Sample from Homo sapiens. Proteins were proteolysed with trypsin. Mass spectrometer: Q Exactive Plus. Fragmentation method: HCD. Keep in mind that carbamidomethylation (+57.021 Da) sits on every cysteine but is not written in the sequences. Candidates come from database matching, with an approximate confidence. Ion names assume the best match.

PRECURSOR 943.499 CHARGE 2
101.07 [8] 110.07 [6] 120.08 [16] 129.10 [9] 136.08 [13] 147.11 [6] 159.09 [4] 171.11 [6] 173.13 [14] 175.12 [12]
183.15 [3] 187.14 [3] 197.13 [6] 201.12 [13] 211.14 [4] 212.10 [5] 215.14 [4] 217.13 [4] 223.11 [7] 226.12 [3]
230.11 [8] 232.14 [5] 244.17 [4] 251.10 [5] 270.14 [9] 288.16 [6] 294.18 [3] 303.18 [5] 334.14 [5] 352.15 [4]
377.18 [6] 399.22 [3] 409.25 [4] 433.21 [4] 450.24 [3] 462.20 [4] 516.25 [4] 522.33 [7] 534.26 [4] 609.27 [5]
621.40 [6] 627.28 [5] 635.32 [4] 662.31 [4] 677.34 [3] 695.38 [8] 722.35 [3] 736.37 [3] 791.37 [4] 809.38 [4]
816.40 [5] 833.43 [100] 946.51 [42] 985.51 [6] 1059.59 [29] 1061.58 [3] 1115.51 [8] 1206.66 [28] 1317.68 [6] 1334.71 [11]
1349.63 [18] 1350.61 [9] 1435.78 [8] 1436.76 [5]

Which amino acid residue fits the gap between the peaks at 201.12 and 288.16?
The gap comes to 87.04. The residue that fits is serine (S), residue mass 87.03.

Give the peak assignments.
y1 +R (175.12), y3 +GA (303.18), y4 +F (450.24), y6 +NA (635.32), y7 +T (736.37), y8 +P (833.43), y9 +L (946.51), y10 +L (1059.59), y11 +F (1206.66), y12 +Q (1334.71), y13 +T (1435.78), b2 +TV (201.12), b3 +S (288.16), y8-17 (816.40), y12-17 (1317.68), b3-18 (270.14), b4-18 (433.21), b5-18 (534.26), b6-18 (662.31), b7-18 (809.38), a2 (173.13), internal LP-28 (183.15), internal LP (211.14), internal TQ-18 (212.10), internal SY-28 (223.11), internal TQ (230.11), internal SY (251.10), internal SYT-18 (334.14), internal SYT (352.15), internal TQF (377.18), immonium Q (101.07), immonium F (120.08), immonium Y (136.08)

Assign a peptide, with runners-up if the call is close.
TVSYTQFLLPTNAFGAR
Probability correct: 99%

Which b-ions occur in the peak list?
b2 and b3.

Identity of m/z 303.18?
m/z 303.18 is labelled y3, which refers to the last 3 residues (GAR), charge 1+.

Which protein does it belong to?
CDK5 and ABL1 enzyme substrate 1 (CABLES1, Q8TDN4), residues 396 to 412.